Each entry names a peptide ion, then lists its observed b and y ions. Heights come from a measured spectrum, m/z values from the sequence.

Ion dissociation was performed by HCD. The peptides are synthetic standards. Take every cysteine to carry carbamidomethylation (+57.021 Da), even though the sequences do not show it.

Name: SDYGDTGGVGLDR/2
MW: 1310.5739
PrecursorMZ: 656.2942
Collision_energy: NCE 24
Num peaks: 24
175.119 8 y1
203.066 21 b2
290.146 13 y2
366.130 21 b3
403.230 5 y3
423.151 12 b4
460.251 51 y4
538.178 19 b5
555.265 94 y11²⁺
559.320 9 y5
612.778 3 y12²⁺
616.341 26 y6
639.226 16 b6
673.363 77 y7
696.247 8 b7
753.269 4 b8
774.410 61 y8
852.337 11 b9
889.437 38 y9
909.358 2 b10
946.459 100 y10
1022.443 3 b11
1109.522 24 y11
1137.469 2 b12

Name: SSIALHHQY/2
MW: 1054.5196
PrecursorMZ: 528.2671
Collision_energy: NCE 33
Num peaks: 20
175.071 34 b2
182.081 13 y1
288.155 29 b3
292.632 3 y4²⁺
310.140 9 y2
349.174 6 y5²⁺
359.193 28 b4
384.693 21 y6²⁺
437.730 15 b8²⁺
441.235 31 y7²⁺
447.199 75 y3
472.277 3 b5
484.751 18 y8²⁺
584.258 56 y4
609.336 13 b6
697.342 39 y5
746.394 20 b7
768.379 100 y6
881.463 24 y7
968.495 2 y8

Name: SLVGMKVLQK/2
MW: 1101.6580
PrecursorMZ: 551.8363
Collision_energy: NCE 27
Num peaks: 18
147.113 34 y1
201.123 67 b2
275.171 10 y2
300.192 15 b3
357.213 7 b4
388.255 8 y3
402.244 13 y7²⁺
451.778 100 y8²⁺
487.324 8 y4
488.254 4 b5
508.320 12 y9²⁺
615.419 13 y5
715.417 10 b7
746.459 13 y6
803.481 91 y7
828.501 14 b8
902.549 61 y8
956.560 20 b9

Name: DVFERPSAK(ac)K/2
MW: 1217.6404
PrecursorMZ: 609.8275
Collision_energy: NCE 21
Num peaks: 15
147.113 36 y1
215.103 26 b2
317.218 19 y2
362.171 6 b3
491.214 6 b4
502.780 80 y8²⁺
536.775 33 b9²⁺
552.314 100 y9²⁺
572.340 34 y5
647.315 33 b5
728.441 20 y6
857.484 11 y7
902.437 20 b8
1004.552 28 y8
1072.542 76 b9

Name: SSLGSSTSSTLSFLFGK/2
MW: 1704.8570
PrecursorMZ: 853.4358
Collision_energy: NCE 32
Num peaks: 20
147.113 15 y1
175.071 29 b2
204.134 72 y2
288.155 4 b3
345.177 26 b4
351.203 100 y3
432.209 4 b5
464.287 66 y4
611.355 46 y5
698.387 79 y6
707.321 3 b8
811.471 39 y7
912.519 36 y8
999.551 67 y9
1086.583 99 y10
1187.631 65 y11
1274.663 68 y12
1361.695 40 y13
1418.716 74 y14
1531.800 3 y15

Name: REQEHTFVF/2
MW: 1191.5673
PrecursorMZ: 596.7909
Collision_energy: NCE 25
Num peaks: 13
166.086 3 y1
265.155 8 y2
340.659 3 b5²⁺
391.183 27 b6²⁺
412.223 2 y3
464.717 69 b7²⁺
513.271 1 y4
514.251 100 b8²⁺
543.252 2 b4
680.311 10 b5
781.359 9 b6
928.427 9 b7
1027.496 1 b8

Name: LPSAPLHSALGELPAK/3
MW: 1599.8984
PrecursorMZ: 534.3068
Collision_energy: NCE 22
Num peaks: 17
211.144 21 b2
315.203 6 y3
358.708 9 b7²⁺
402.224 9 b8²⁺
428.287 6 y4
437.743 12 b9²⁺
494.285 9 b10²⁺
511.785 6 y10²⁺
587.317 6 b12²⁺
614.351 15 y6
616.854 26 y12²⁺
652.372 9 y13²⁺
695.888 100 y14²⁺
727.435 9 y7
744.414 62 y15²⁺
798.472 6 y8
885.504 9 y9

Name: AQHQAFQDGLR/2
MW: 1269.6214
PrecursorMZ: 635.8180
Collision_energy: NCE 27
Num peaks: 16
175.119 3 y1
200.103 8 b2
337.162 18 b3
345.224 15 y3
460.251 3 y4
465.220 11 b4
536.270 100 y9²⁺
588.310 6 y5
600.299 2 y10²⁺
683.326 3 b6
735.378 15 y6
806.416 30 y7
811.385 2 b7
926.411 6 b8
934.474 24 y8
1071.533 24 y9

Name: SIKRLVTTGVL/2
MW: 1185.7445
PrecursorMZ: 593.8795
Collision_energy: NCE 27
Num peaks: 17
132.102 11 y1
201.123 13 b2
231.170 11 y2
389.239 4 y4
450.287 7 b8²⁺
478.798 38 b9²⁺
490.287 4 y5
493.821 7 y9²⁺
528.332 100 b10²⁺
598.404 4 b5
697.472 22 b6
798.520 9 b7
858.541 4 y8
899.567 7 b8
956.589 24 b9
986.636 9 y9
1055.657 18 b10

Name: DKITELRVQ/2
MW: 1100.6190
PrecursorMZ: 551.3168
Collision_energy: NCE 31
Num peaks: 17
147.076 4 y1
244.129 44 b2
246.145 2 y2
357.213 29 b3
402.246 6 y3
428.748 2 b7²⁺
458.261 4 b4
478.282 3 b8²⁺
493.803 16 y8²⁺
515.330 19 y4
587.304 4 b5
644.373 16 y5
700.388 1 b6
745.420 100 y6
856.489 2 b7
858.504 56 y7
955.557 2 b8